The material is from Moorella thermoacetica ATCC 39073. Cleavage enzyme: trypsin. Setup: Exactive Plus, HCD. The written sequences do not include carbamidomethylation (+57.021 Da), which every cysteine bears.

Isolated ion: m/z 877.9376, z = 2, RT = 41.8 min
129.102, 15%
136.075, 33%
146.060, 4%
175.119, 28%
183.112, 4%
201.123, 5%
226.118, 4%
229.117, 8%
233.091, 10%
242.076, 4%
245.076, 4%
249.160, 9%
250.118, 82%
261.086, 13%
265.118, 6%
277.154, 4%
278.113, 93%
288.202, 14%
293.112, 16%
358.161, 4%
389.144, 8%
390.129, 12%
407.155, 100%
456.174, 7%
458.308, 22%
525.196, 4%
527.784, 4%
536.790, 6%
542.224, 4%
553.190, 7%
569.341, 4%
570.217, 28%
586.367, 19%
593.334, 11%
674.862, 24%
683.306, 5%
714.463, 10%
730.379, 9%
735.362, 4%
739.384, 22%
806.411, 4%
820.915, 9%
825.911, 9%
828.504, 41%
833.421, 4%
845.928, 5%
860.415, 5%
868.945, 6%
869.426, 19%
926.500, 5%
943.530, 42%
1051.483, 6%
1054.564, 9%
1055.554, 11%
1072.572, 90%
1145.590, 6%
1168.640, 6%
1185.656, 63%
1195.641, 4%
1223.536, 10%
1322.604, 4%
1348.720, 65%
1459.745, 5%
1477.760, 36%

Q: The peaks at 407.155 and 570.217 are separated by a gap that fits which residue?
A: Spacing 163.062 -> tyrosine (Y), residue mass 163.063.

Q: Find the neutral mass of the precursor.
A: Result 1753.861 Da; calc: (m/z − 1.00728) × 2.

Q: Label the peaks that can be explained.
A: {"136.075": "Y immonium", "175.119": "y1", "245.076": "internal-ED", "249.160": "internal-YI-28", "250.118": "a2", "261.086": "b2-17", "265.118": "internal-YE-28", "277.154": "internal-YI", "278.113": "b2", "288.202": "y2", "293.112": "internal-YE", "358.161": "internal-IED", "389.144": "b3-18", "390.129": "b3-17", "407.155": "b3", "456.174": "internal-YEY", "458.308": "y4", "527.784": "y9-18^2", "536.790": "y9^2", "542.224": "a4", "553.190": "b4-17", "569.341": "y5-17", "570.217": "b4", "586.367": "y5", "593.334": "y10^2", "674.862": "y11^2", "683.306": "b5", "714.463": "y6", "730.379": "y12-18^2", "739.384": "y12^2", "820.915": "y13^2", "828.504": "y7", "869.426": "precursor-17^2", "926.500": "y8-17", "943.530": "y8", "1054.564": "y9-18", "1055.554": "y9-17", "1072.572": "y9", "1168.640": "y10-17", "1185.656": "y10", "1348.720": "y11", "1459.745": "y12-18", "1477.760": "y12"}

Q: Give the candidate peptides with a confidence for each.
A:
1) NYEYIEDNKQGILR - firm, 99%

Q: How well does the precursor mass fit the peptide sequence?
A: We calculate m/z 877.9390, so the error is -1.6 ppm.

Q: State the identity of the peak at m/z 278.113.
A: m/z 278.113 corresponds to b2, i.e. the first 2 residues (NY), charge 1+.

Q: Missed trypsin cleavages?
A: 1, located after K9.